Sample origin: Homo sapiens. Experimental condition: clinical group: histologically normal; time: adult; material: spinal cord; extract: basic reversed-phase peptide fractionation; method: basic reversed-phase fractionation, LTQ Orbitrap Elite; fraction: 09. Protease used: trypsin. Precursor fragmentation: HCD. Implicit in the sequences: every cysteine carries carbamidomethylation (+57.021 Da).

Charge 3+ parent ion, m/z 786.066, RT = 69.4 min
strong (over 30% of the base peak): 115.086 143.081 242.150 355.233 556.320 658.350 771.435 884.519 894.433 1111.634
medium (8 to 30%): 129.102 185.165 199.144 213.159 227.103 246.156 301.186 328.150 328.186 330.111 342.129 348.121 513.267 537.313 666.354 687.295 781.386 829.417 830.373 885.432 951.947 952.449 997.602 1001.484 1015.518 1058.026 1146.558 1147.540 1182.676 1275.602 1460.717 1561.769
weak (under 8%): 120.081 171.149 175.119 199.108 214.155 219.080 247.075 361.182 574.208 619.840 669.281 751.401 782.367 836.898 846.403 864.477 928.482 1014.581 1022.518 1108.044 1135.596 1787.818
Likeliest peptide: [+43.0058]-VVIVDPETGKEMSVYEAYRK (99%)
Molecular formula: C104H166N26O34S
Bonds covered: 14 of 19
Precursor neutral mass: 2355.176 Da
Assigned peaks:
a1 115.086
y1-H2O 129.102
b1 143.081
int VI-CO 185.165
int PE-CO 199.108
int VI 213.159
a2 214.155
int MS 219.080
int PE 227.103
b2 242.150
int PET 328.150
int IVD 328.186
int EMS-H2O 330.111
int DPE 342.129
int EMS 348.121
b3 355.233
int PETGK 513.267
y4 537.313
y5 666.354
y13 2+ 781.386
y6 829.417
y14-H2O 2+ 836.898
y15-H2O 2+ 885.432
y15 2+ 894.433
y7 928.482
y16 2+ 951.947
y16 2+ 13C 952.449
y17 2+ 1001.484
y8 1015.518
y18 2+ 1058.026
y9 1146.558
y10 1275.602
y12 1460.717
y13 1561.769